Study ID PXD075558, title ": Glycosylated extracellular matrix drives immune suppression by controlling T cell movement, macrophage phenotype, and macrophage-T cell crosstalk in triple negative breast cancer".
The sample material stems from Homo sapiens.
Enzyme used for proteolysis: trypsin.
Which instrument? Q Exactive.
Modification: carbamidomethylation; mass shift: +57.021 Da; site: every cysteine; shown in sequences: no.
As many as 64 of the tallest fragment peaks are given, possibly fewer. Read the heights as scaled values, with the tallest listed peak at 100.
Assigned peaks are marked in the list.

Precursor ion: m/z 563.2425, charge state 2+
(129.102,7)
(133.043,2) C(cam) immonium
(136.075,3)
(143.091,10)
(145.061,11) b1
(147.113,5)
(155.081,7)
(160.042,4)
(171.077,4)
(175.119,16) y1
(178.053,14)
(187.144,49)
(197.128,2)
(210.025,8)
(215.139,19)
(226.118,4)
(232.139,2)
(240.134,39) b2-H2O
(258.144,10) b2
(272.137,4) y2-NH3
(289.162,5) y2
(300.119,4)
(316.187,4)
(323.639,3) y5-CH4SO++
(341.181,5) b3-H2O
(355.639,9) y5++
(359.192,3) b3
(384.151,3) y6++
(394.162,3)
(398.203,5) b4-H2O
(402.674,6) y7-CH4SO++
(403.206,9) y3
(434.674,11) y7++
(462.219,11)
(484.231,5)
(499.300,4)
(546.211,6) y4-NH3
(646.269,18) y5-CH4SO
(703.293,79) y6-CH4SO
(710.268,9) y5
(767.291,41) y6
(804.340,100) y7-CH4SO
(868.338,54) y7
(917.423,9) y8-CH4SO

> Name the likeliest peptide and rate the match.
[+43.0058]-TITGM[+15.9949]CNNR (90%)

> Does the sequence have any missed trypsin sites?
Zero.

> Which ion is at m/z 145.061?
m/z 145.061 corresponds to b1, i.e. the first residue (T), charge 1+.